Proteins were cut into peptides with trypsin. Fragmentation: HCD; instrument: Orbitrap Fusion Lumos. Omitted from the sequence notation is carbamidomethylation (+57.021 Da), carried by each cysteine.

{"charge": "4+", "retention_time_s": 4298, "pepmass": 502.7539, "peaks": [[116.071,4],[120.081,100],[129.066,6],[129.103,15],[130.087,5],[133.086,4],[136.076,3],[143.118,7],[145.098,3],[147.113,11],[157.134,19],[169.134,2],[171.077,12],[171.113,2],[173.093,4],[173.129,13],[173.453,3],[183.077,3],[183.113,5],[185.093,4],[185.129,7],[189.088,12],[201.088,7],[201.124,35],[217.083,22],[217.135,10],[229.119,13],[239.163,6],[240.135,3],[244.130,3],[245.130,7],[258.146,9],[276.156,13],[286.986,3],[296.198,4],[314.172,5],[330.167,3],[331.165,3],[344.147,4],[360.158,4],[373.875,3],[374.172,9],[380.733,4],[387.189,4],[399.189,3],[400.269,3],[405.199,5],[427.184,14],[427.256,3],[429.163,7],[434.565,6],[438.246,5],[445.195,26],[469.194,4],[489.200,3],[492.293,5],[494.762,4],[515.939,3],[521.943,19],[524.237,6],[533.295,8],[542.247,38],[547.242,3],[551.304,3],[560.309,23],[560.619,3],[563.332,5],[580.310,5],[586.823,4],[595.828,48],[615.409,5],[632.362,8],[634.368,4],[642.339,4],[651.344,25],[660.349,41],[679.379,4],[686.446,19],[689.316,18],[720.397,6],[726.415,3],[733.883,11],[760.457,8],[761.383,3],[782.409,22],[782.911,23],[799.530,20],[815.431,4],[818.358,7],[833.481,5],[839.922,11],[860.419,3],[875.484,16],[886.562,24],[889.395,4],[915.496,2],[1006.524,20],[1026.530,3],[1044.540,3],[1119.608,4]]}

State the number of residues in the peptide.
17 residues.

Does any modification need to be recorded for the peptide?
No, none.

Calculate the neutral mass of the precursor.
It is 2006.986 Da, since (m/z − 1.00728) × 4 gives that value.

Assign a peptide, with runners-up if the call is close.
TDIDPFEAIMDKVKEEK
Est. probability: 0.99

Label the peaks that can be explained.
mz,ion
120.081,Imm-F
129.103,y1-H2O
130.087,y1-NH3
147.113,y1
157.134,int. AI-CO
173.093,int. EA-CO
183.077,int. EA-H2O
185.129,int. AI
189.088,a2
201.088,int. EA
201.124,int. DI-CO
217.083,b2
217.135,int. PF-CO
229.119,int. DI
244.130,int. DK
245.130,int. PF
258.146,y2-H2O
276.156,y2
314.172,int. EAI
330.167,b3
344.147,int. DID
360.158,int. DPF
373.875,y9³⁺
374.172,int. PFE
380.733,y6²⁺
387.189,y3-H2O
405.199,y3
427.184,b4-H2O
438.246,y7²⁺
445.195,b4
489.200,int. DPFE
494.762,y8-H2O²⁺
521.943,y13³⁺
524.237,b5-H2O
533.295,y4
542.247,b5
551.304,y9-H2O²⁺
560.309,y9²⁺
586.823,y10-H2O²⁺
595.828,y10²⁺
632.362,y5
651.344,y11-H2O²⁺
660.349,y11²⁺
689.316,b6
733.883,y12²⁺
760.457,y6
782.409,y13²⁺
782.911,y13²⁺+i
818.358,b7
839.922,y14²⁺
875.484,y7
889.395,b8
1006.524,y8
1119.608,y9

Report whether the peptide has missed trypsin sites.
Missed cleavages: 2; C-terminal to K12 and K14.

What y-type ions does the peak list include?
y1, y2, y3, y4, y5, y6, y7, y8, y9, y10, y11, y12, y13 and y14.

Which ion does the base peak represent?
The peak at m/z 120.081 is Imm-F: the immonium ion of phenylalanine.

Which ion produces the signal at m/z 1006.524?
The signal at m/z 1006.524 is annotated y8: the last 8 residues (MDKVKEEK), charge 1+.